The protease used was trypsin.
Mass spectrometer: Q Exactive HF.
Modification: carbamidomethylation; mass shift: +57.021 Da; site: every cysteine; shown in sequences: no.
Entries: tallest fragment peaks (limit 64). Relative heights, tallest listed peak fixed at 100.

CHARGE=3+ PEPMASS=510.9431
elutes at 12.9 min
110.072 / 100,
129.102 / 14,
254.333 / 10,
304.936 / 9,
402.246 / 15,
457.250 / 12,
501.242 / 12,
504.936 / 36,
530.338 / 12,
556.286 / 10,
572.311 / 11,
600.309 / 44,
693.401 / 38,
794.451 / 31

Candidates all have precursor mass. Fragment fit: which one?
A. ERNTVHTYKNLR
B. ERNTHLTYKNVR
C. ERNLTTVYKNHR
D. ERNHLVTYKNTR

A = ERNTVHTYKNLR.

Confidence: high, 99%
Annotation:
mz,ion
110.072,H immonium
402.246,y3
457.250,y7-H2O²⁺
501.242,b4
504.936,precursor-H2O³⁺
530.338,y4
556.286,b9-H2O²⁺
572.311,a5
600.309,b5
693.401,y5
794.451,y6